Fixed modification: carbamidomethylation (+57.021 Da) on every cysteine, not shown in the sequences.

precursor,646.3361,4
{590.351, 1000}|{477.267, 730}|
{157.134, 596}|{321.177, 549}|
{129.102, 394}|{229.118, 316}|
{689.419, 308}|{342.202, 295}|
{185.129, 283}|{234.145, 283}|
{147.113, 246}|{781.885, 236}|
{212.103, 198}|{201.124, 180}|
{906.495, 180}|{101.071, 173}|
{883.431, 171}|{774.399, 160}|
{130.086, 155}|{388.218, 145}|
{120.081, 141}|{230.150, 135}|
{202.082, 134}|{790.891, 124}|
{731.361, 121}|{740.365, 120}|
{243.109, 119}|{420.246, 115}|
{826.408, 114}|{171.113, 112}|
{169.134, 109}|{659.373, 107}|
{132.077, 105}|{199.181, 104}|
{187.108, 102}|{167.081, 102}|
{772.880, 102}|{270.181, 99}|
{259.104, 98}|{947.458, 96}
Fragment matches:
- y1, 147.11
- y2, 234.15
- y3, 321.18
- y4, 420.25
- y5, 477.27
- y6, 590.35
- y7, 689.42
- b2, 185.13
- b13++, 740.37
- b14++, 790.89
- b15++, 826.41
- b16++, 883.43
- b17++, 947.46
- y1-H2O, 129.10
- y1-NH3, 130.09
- b13-H2O++, 731.36
- b14-H2O++, 781.89
- a2, 157.13
- internal-LG, 171.11
- internal-VS, 187.11
- internal-LD-CO, 201.12
- internal-LD, 229.12
- internal-NQ, 243.11
- internal-VLG, 270.18
- immonium Q, 101.07
- immonium F, 120.08
Top candidate: ALDTCKIERSGFTTANQVLGVSSK (firm, 99%)
Explained intensity: 78%
Bond coverage: 12 of 23
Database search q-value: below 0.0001
Protein: Microsomal triglyceride transfer protein large subunit (Mttp, O08601)
Position in protein: 190-213
Neutral mass: 2581.315 Da

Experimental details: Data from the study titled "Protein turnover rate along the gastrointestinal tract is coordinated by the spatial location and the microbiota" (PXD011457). Sample species: Mus musculus. Digestion enzyme: trypsin. For these spectra the fragmentation method was HCD.